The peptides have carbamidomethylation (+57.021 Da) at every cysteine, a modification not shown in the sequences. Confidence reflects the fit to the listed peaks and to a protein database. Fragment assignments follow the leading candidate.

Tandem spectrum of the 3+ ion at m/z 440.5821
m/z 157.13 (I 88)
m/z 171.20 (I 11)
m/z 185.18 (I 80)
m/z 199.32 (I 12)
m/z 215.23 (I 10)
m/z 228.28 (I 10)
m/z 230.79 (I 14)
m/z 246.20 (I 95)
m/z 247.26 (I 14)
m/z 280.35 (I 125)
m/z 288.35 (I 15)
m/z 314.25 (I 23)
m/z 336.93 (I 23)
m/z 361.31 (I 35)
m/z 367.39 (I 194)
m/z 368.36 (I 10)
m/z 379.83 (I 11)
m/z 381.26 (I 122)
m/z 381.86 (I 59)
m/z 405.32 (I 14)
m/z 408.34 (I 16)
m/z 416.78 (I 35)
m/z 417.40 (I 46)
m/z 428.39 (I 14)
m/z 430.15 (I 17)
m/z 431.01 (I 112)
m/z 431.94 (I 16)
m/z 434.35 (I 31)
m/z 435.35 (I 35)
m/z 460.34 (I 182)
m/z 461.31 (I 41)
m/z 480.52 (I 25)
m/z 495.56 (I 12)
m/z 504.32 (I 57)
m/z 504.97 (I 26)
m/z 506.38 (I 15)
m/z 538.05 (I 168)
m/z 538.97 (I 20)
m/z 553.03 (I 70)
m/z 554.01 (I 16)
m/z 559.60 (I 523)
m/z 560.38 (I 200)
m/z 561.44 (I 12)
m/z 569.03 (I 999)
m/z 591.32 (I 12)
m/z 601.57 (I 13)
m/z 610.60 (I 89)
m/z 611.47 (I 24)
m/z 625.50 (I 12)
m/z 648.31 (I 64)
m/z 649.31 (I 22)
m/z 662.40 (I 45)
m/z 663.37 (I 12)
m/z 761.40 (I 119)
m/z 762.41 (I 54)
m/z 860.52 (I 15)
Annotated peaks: {"y2 +VK": 246.20, "y3 +D": 361.31, "y4 +V": 460.34, "y5 +V": 559.60, "y5++": 280.35, "y6++ +I": 336.93, "b6": 591.32, "b7 +G": 648.31, "b8 +I": 761.40, "b8++": 381.26, "b9 +V": 860.52, "b9++": 431.01, "b10++ +V": 480.52, "b11++ +D": 538.05, "y4 isotope": 461.31, "b7 isotope": 649.31, "b8 isotope": 762.41}
ID: VPHGEAGIVVDVK
Assignment confidence: 99%
Modifications: none | Elemental formula: C59H98N16O18 | Precursor error: -0.0 ppm | Matched intensity: 42% | Backbone bonds with an ion: 6 of 12 | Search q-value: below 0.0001 | Organism: Eubacterium limosum | Precursor neutral mass: 1318.724 Da | Order taken from the database: V1-A6, V12-K13

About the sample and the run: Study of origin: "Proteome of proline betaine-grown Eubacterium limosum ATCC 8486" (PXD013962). The sample analysed here came from Eubacterium limosum. Sample details: strain: ATCC 8486; material: cells; medium: defined medium with 50 mM proline betaine; treatment: growth substrate proline betaine. The digesting enzyme was trypsin. MS/MS acquired on Orbitrap Fusion. MS2 resolution: low (0.5 m/z tolerance).